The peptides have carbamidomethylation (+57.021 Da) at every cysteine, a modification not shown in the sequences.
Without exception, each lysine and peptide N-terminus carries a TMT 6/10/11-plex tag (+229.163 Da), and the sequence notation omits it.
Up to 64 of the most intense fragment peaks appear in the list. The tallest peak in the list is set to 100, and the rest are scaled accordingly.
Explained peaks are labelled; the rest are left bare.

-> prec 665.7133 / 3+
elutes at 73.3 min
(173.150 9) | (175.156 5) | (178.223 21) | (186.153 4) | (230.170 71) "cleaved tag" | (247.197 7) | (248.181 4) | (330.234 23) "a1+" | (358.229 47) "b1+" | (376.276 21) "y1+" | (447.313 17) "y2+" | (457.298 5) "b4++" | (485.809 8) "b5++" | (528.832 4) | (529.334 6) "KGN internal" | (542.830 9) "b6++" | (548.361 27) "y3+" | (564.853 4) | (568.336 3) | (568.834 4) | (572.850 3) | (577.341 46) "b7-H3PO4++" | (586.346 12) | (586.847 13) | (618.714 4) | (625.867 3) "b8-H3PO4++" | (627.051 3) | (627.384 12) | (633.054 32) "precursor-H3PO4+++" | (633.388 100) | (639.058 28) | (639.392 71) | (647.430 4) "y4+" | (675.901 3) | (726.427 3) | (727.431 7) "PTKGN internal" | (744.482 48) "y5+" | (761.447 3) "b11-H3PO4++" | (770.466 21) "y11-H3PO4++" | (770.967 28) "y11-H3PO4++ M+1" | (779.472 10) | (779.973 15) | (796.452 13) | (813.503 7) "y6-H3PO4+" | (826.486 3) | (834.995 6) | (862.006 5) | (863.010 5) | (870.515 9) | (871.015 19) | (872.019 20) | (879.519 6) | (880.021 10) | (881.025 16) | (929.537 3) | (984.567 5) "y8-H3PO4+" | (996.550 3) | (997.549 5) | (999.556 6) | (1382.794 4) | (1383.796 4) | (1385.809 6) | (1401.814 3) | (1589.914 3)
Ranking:
1. QPTKGNS[Phospho]PVTAK - almost certain
Precursor error: +0.5 ppm; Explained intensity: 47%; Backbone bonds with an ion: 9 of 11; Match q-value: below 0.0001; Protein: p21-activated protein kinase-interacting protein 1 (Pak1ip1, Q9DCE5); Precursor neutral mass: 1994.118 Da; Order taken from the database: P2-K4

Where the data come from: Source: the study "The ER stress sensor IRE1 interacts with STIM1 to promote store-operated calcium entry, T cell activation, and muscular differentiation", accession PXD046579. Sample organism: Mus musculus. Sample details: strain: mouse embryonic fibroblasts; material: cells; medium: 25 mM glucose medium; extract: Fe-NTA phosphopeptide enrichment; mixed genotypes: IRE1 knockout and IRE1 knockout with IRE1-HA re-expression. Digestion: trypsin. Instrument = Orbitrap Fusion Lumos; fragmentation = HCD.